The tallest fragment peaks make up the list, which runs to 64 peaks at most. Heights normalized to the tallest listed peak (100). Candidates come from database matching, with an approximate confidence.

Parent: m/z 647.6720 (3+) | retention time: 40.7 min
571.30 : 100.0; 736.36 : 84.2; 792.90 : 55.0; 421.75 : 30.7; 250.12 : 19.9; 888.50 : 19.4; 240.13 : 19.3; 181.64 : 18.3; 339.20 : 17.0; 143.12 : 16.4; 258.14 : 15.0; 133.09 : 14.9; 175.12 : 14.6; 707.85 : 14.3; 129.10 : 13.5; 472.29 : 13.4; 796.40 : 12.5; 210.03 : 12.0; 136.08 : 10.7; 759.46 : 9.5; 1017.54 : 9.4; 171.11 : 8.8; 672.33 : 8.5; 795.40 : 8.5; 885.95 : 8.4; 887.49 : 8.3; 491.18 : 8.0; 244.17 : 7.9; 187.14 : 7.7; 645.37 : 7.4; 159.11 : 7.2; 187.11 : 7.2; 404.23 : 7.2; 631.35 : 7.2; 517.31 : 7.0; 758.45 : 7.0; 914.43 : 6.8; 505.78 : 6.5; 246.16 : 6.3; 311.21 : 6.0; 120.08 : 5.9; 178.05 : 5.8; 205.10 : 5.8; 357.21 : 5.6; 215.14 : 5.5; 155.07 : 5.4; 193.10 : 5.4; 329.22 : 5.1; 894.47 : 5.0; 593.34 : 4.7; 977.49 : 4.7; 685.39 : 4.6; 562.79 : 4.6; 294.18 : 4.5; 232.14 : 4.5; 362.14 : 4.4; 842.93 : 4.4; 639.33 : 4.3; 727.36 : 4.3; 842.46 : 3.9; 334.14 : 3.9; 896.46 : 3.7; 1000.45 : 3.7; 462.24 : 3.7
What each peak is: 175.12: y1+, 472.29: y4+, 421.75: y7++, 571.30: y10++, 672.33: y12++, 707.85: y13++, 736.36: y14++, 792.90: y15++, 885.95: y17++, 171.11: b2+, 258.14: b3+, 357.21: b4+, 685.39: b8+, 562.79: y10-NH3++, 240.13: b3-H2O+, 339.20: b4-H2O+, 143.12: a2+, 329.22: a4+, 159.11: SV-CO internal, 187.11: SV internal
Ranked matches:
1. GLSVLGASDPSDVRDSPLR, firm
Modified residues: none
Calculated monoisotopic mass: 1939.9963 Da
Matched intensity: 57%
Backbone bonds with an ion: 11 of 18
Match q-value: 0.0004
Source protein: Pleckstrin homology domain containing, family A member 5 (Plekha5, E9Q6H8)
Organism: Mus musculus
Neutral mass: 1939.994 Da

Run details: The sample under study is from Mus musculus. Recorded for this sample: material: keratinocytes; genotype: Cre-inducible TurboID-MAP3K1 transgenic. The protease used was trypsin. Which instrument and fragmentation? Orbitrap Eclipse and HCD.